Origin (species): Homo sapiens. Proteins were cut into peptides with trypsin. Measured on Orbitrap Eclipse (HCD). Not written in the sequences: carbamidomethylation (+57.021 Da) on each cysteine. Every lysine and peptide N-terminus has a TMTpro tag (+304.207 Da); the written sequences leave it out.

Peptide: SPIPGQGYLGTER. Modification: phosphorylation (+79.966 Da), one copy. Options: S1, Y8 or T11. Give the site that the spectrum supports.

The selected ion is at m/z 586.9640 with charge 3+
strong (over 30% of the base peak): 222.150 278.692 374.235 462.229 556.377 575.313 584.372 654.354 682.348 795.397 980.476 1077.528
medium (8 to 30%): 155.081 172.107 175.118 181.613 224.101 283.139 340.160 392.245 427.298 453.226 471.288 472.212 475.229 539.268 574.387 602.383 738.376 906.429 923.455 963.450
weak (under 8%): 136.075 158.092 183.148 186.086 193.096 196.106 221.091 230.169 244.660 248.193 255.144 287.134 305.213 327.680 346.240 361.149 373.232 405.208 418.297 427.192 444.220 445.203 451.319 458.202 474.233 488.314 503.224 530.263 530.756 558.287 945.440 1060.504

S1 is the site: S(+79.97)PIPGQGYLGTER. The observation of y7 at 795.397, y9 at 980.476 and y10 at 1077.528 is consistent with S1 and inconsistent with Y8. The assignment to S1 agrees with y7 at 795.397, y9 at 980.476 and y10 at 1077.528, while the assignment to T11 does not.

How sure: 0.99
Assignments:
- y1, 175.118
- y3, 405.208
- y4, 462.229
- y5, 575.313
- y6, 738.376
- y7, 795.397
- y8, 923.455
- y9, 980.476
- y10, 1077.528
- y10^2, 539.268
- b1, 472.212
- b3, 682.348
- y1-NH3, 158.092
- y2-NH3, 287.134
- y4-NH3, 445.203
- y5-NH3, 558.287
- y8-NH3, 906.429
- y8-H2O^2, 453.226
- y9-NH3, 963.450
- y10-NH3, 1060.504
- y10-H2O^2, 530.263
- y10-NH3^2, 530.756
- b2-H3PO4, 471.288
- b3-H3PO4, 584.372
- a1, 444.220
- a3, 654.354
- internal-PG, 155.081
- internal-GQ, 186.086
- internal-GY-CO, 193.096
- internal-GY, 221.091
- internal-PGQ, 283.139
- internal-PGQG, 340.160
- internal-PGQGY, 503.224
- Y immonium, 136.075
- cleaved tag, 305.213